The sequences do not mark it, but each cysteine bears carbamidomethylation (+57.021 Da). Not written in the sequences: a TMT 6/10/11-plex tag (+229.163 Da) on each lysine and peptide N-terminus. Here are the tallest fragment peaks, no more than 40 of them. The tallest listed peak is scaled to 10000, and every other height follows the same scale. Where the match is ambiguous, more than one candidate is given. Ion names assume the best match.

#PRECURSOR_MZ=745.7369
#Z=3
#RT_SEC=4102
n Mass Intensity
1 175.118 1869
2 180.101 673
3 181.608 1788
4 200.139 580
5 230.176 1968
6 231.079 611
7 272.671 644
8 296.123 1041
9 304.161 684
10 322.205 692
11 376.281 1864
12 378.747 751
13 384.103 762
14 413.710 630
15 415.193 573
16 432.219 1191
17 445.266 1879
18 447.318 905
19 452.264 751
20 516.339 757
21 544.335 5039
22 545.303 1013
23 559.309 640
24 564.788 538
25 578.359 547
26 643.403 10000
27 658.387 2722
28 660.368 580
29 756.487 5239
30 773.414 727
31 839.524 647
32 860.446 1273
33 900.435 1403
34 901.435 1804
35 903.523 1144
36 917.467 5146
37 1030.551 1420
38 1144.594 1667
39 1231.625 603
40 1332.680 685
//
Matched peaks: 175.118 is y1, 304.161 is y2, 432.219 is y3, 545.303 is y4, 658.387 is y5, 773.414 is y6, 860.446 is y7, 917.467 is y8, 1030.551 is y9, 1144.594 is y10, 1231.625 is y11, 1332.680 is y12, 643.403 is b4, 756.487 is b5, 903.523 is b6, 415.193 is y3-NH3, 900.435 is y8-NH3, 516.339 is a3
Peptide: NTVVIM[+15.9949]TSNLGSDLIQER (very strong)
PTMs: oxidation on M6; Monoisotopic mass: 2234.1779 Da; Precursor error: +4.9 ppm; From protein: Chaperone protein ClpB (clpB, P63285); Position in protein: 711-728; Taxon: Escherichia coli; Observed mass: 2234.189 Da; Residues whose order the peaks leave open: N1-V4

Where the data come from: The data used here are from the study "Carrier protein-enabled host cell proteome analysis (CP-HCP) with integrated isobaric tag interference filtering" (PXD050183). The specimen is from Escherichia coli. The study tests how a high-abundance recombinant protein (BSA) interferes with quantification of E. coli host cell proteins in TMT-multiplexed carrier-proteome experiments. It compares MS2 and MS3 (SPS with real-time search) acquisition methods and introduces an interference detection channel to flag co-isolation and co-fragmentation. Sample conditions: strain: DH5-alpha; material: cell lysate digest; medium: LB broth. Enzymatic digestion was performed using trypsin. MS/MS on Orbitrap Fusion, fragmentation by HCD.